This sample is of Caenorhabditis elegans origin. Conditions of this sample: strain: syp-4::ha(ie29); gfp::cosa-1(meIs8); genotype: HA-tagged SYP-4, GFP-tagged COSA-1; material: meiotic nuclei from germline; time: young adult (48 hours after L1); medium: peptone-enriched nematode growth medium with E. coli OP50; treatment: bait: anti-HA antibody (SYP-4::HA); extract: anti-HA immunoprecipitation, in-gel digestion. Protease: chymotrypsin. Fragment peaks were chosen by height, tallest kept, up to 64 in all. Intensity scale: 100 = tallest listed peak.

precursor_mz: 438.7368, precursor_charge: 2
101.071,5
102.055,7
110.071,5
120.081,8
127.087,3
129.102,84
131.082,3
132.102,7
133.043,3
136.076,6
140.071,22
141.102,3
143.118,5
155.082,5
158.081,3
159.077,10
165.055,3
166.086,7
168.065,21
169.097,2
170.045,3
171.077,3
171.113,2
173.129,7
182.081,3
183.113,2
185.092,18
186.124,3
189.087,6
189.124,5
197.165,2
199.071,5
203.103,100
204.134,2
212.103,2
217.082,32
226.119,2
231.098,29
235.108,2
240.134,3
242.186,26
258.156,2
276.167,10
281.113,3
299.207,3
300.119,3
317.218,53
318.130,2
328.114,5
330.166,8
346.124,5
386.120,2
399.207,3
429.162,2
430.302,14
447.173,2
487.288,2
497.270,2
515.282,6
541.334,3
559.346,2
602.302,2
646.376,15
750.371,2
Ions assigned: 132.102 y1 | 189.124 y2 | 317.218 y3 | 430.302 y4 | 559.346 y5 | 646.376 y6 | 231.098 b2 | 318.130 b3 | 447.173 b4 | 171.113 y2-18 | 299.207 y3-18 | 541.334 y5-18 | 300.119 b3-18 | 429.162 b4-18 | 203.103 a2 | 328.114 internal ESE-18 | 330.166 internal SEI | 346.124 internal ESE | 102.055 imm E
Hits: {"TESEIKGL": "very high, 99%"}
Modifications: none; Molecular formula: C37H65N9O15; Precursor mass error: -1.1 ppm; Intensity explained: 43%; Cleavages seen: 6 of 7; Protein match: Serine/threonine-protein phosphatase PP1-beta (gsp-2, P48727); Protein's organism: Caenorhabditis elegans; Neutral mass: 875.459 Da; Residues whose order the peaks leave open: T1-E2